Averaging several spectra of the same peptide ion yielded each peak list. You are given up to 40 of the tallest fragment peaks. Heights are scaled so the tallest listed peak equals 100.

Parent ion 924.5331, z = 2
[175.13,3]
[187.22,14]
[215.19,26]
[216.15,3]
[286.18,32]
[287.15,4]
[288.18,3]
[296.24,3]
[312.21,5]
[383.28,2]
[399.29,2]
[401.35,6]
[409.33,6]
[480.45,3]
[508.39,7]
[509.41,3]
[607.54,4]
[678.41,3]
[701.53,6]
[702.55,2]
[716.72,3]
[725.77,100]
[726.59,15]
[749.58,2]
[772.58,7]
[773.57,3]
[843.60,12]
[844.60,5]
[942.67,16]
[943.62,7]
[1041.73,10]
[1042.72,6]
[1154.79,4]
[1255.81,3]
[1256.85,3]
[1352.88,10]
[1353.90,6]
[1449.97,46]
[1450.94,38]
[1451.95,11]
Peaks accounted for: y1 (175.13), y3 (401.35), y6 (701.53), y7 (772.58), y8 (843.60), y9 (942.67), y10 (1041.73), y11 (1154.79), y12 (1255.81), y13 (1352.88), y14 (1449.97), y14^2+ (725.77), b2 (215.19), b3 (286.18), b4 (399.29), y14-H2O^2+ (716.72), a2 (187.22), y6 isotope (702.55), y7 isotope (773.57), y8 isotope (844.60), y9 isotope (943.62), y10 isotope (1042.72), y12 isotope (1256.85), y13 isotope (1353.90), y14 isotope (1450.94)
Best hit: DVALPPTLVVAAGQDLLR [high, 99%]
Modifications: none
Chemical formula: C83H142N22O25
Theoretical neutral mass: 1847.0516 Da
Cleavages seen: 13 of 17
Stretches of unproven order: D1-V2, G13-D15

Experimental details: Sample species: Zea mays. The fragmentation method was HCD. Low-resolution MS/MS; allow 0.5 m/z on fragment masses.